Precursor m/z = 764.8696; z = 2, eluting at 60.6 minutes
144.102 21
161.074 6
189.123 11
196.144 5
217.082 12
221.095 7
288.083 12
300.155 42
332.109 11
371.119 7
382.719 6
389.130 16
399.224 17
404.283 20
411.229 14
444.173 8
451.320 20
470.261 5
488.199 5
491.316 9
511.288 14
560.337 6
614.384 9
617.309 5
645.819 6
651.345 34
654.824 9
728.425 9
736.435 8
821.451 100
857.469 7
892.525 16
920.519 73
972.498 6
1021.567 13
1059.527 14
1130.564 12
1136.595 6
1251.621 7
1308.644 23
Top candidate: (+304.21)-VSC(+57.02)LGVTDDGMA (confidence 0.99)
Backbone bonds with an ion: 9 of 11
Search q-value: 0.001
Residues the ladder does not order: L4-G5, M11-A12
Fragment annotation: y2 (221.10) | b1 (404.28) | b2 (491.32) | b3 (651.35) | b5 (821.45) | b6 (920.52) | b7 (1021.57) | b8 (1136.60) | b9 (1251.62) | b10 (1308.64) | a6 (892.53) | internal TD (217.08) | internal DDG (288.08) | internal TDD (332.11) | internal TDDG (389.13)

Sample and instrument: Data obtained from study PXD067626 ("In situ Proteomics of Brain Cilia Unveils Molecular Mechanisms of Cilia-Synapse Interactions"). The origin of the sample is Mus musculus. Sample details: extract: streptavidin-enriched biotinylated proteins; fraction: fraction 3. Digestion protease: trypsin. Ion dissociation was performed by HCD.